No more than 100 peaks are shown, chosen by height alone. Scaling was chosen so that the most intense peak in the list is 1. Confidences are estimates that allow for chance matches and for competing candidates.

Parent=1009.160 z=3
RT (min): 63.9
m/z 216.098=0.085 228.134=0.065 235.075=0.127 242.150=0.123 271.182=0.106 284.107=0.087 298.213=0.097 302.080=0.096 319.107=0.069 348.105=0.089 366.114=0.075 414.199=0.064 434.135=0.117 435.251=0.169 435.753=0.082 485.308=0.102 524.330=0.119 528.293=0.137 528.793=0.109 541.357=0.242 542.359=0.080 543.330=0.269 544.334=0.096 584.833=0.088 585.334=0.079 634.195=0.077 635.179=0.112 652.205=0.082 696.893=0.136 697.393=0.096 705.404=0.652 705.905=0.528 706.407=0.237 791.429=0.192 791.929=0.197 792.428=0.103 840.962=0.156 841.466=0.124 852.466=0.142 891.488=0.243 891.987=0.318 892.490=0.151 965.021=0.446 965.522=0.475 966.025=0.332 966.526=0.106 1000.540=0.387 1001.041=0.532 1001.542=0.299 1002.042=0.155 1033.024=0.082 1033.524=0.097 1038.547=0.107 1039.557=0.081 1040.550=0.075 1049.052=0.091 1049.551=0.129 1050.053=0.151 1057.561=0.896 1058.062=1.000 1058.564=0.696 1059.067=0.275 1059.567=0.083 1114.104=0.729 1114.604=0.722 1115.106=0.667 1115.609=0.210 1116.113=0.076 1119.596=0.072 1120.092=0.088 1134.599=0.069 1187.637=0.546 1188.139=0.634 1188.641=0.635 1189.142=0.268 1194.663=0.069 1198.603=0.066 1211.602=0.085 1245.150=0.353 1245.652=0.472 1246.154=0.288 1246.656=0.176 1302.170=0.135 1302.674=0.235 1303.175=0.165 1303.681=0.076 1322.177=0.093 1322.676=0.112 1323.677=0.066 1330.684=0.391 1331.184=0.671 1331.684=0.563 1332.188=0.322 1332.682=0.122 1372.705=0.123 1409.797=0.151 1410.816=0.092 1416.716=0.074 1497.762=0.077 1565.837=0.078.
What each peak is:
- 1058.062: y19 2+ iso1
- 1057.561: y19 2+
- 1114.104: y20 2+
- 1114.604: y20 2+ iso1
- 1058.564: y19 2+ iso2
- 1331.184: y24 2+ iso1
- 1115.106: y20 2+ iso2
- 705.404: y12 2+
- 1188.641: y21 2+ iso2
- 1188.139: y21 2+ iso1
- 1331.684: y24 2+ iso2
- 1187.637: y21 2+
- 1001.041: y18 2+ iso1
- 705.905: y12 2+ iso1
- 965.522: y17 2+ iso1
- 1245.652: y22 2+ iso1
- 965.021: y17 2+
- 1330.684: y24 2+
- 1000.540: y18 2+
- 1245.150: y22 2+
- 966.025: y17 2+ iso2
- 1332.188: y24 2+ iso3
- 891.987: y16 2+ iso1
- 1001.542: y18 2+ iso2
- 1246.154: y22 2+ iso2
- 1059.067: y19 2+ iso3
- 1189.142: y21 2+ iso3
- 891.488: y16 2+
- 541.357: y4
- 706.407: y12 2+ iso2
- 1302.674: y23 2+ iso1
- 1115.609: y20 2+ iso3
- 791.929: y14 2+ iso1
- 791.429: y14 2+
- 1246.656: y22 2+ iso3
- 435.251: y8 2+
- 1303.175: y23 2+ iso2
- 840.962: y15 2+
- 1002.042: y18 2+ iso3
- 1050.053: y19-NH3 2+ iso2
- 1409.797: y12
- 892.490: y16 2+ iso2
- 852.466: y8-NH3
- 528.293: y9 2+
- 696.893: y12-NH3 2+
- 1302.170: y23 2+
- 1049.551: y19-NH3 2+ iso1
- 235.075: SM[+15.9949] internal
- 841.466: y15 2+ iso1
- 242.150: QL internal
- 524.330: y4-NH3
- 434.135: M[+15.9949]GND internal
- 1322.676: y24-NH3 2+ iso1
- 635.179: b6-NH3
- 528.793: y9 2+ iso1
- 1038.547: y9-NH3
- 271.182: y4 2+
- 966.526: y17 2+ iso3
- 792.428: y14 2+ iso2
- 697.393: y12-NH3 2+ iso1
- 1322.177: y24-NH3 2+
- 1049.052: y19-NH3 2+
- 348.105: b3-H2O
- 584.833: y10 2+
- 652.205: b6
- 435.753: y8 2+ iso1
- 1039.557: y9-NH3 iso1
- 542.359: y4 iso1
- 585.334: y10 2+ iso1
- 634.195: b6-H2O
- 1303.681: y23 2+ iso3
- 366.114: b3
- 319.107: M[+15.9949]GN internal
- 228.134: LN internal
- 414.199: GDQL internal
Ranked matches: {"MSM[+15.9949]GNDFLNAFTVGDQLLWGAAEPLRR": "moderate, 70%", "M[+15.9949]SMGNDFLNAFTVGDQLLWGAAEPLRR": "very weak, 30%"}
These differ only in where the modification sits.
Protein: Aspartate-semialdehyde dehydrogenase (asd, B6EIH6) | Residues: 335-361

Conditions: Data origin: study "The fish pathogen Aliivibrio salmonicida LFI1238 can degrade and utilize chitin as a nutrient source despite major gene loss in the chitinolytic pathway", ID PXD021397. Species of origin: Aliivibrio salmonicida LFI1238. Sample details: strain: LFI1238; medium: minimal medium with 1% beta-chitin as sole carbon source; time: mid-exponential phase. Proteins were proteolysed with trypsin. Acquisition details: instrument Q Exactive, fragmentation HCD.